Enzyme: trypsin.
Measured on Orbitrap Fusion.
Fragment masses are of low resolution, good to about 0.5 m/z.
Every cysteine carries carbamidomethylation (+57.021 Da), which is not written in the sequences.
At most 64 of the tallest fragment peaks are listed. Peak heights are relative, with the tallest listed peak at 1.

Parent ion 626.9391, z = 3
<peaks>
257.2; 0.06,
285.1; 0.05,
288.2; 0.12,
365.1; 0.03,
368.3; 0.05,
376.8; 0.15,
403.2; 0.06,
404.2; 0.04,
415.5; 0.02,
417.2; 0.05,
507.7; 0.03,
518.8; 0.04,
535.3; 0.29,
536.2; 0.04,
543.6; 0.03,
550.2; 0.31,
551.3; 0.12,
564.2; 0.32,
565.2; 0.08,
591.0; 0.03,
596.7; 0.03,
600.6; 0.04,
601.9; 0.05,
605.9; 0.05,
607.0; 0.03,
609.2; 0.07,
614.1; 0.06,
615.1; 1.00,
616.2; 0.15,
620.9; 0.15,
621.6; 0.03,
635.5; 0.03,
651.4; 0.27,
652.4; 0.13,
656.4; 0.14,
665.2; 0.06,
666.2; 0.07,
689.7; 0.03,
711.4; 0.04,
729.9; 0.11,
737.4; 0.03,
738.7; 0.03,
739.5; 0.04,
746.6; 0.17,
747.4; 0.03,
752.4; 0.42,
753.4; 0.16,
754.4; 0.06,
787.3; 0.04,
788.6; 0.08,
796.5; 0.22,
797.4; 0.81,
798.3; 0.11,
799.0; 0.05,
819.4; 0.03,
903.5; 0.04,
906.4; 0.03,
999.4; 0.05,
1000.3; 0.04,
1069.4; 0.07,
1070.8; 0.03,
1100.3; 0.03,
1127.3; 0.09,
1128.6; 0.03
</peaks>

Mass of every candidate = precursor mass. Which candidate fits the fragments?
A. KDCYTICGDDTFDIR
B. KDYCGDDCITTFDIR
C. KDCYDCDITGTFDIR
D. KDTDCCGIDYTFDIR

(B)
Matched b and y ions stand at 11 for A, 15 for B, 12 for C and 8 for D.

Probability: 99%
Fragment matches: {"y2": 288.2, "y3": 403.2, "y4": 550.2, "y5": 651.4, "y6": 752.4, "y6++": 376.8, "b8++": 507.7, "b9": 1127.3, "b9++": 564.2, "b10++": 615.1, "b13++": 796.5, "b11-H2O++": 656.4, "b12-H2O++": 729.9, "p-H2O+++": 620.9, "y4 isotope": 551.3, "y5 isotope": 652.4, "y6 isotope": 753.4}